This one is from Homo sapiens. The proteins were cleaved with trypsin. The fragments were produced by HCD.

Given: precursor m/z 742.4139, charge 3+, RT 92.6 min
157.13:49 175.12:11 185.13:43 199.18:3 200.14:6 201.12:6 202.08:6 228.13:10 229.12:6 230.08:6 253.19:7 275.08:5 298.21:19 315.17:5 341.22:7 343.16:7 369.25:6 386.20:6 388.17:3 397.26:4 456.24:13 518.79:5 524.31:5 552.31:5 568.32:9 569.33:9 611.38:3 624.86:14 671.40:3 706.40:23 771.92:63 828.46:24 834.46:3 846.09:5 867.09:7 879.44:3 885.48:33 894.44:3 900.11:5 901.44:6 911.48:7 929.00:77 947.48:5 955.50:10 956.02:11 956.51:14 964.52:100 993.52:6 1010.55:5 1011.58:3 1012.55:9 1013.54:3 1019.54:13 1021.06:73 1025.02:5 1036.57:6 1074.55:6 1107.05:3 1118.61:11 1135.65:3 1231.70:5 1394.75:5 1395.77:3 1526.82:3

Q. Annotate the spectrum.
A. 175.12: y1, 1036.57: y8, 518.79: y8²⁺, 1135.65: y9, 568.32: y9²⁺, 624.86: y10²⁺, 706.40: y11²⁺, 771.92: y12²⁺, 828.46: y13²⁺, 885.48: y14²⁺, 929.00: y15²⁺, 964.52: y16²⁺, 1021.06: y17²⁺, 185.13: b2, 298.21: b3, 369.25: b4, 671.40: y5-NH3, 834.46: y6-NH3, 1019.54: y8-NH3, 1118.61: y9-NH3, 1231.70: y10-NH3, 955.50: y16-H2O²⁺, 552.31: b6-H2O, 157.13: a2, 200.14: int. NI-CO, 202.08: int. SN, 228.13: int. NI, 315.17: int. SNI, 386.20: int. IASN

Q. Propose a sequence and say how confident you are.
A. AIIASNIMYIVGQYPRFLR
Posterior probability: 0.99
Competing matches: -